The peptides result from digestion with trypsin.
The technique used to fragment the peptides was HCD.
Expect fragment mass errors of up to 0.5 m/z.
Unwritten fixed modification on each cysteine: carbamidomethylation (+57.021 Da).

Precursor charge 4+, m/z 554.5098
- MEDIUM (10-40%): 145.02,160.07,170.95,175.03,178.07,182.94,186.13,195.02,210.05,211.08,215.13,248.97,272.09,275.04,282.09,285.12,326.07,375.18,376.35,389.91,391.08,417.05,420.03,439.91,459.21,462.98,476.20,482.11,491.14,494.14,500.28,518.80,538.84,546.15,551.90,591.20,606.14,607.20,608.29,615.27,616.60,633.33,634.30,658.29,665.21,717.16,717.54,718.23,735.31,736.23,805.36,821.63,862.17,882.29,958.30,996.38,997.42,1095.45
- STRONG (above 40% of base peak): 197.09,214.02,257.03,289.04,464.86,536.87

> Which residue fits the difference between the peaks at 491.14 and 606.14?
Observed difference: 115.00. Matching residue: aspartate (D). Residue mass: 115.03.

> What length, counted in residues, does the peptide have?
Residues: 19.

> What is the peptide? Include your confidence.
  EIVNVGHSFHVNFEDSDNR - 99%

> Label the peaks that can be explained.
- y1, 175.03
- y2, 289.04
- y2++, 145.02
- y4, 491.14
- y5, 606.14
- y6, 735.31
- y7, 882.29
- y8, 996.38
- y9, 1095.45
- y10++, 616.60
- b7++, 375.18
- b14++, 805.36
- y2-NH3, 272.09
- y6-H2O, 717.16
- b10-H2O++, 551.90
- y17+++ or b12-H2O++, 658.29

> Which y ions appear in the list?
y1, y2, y4, y5, y6, y7, y8, y9 and y10.

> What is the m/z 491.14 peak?
What appears at m/z 491.14 is y4, namely the last 4 residues (SDNR), charge 1+.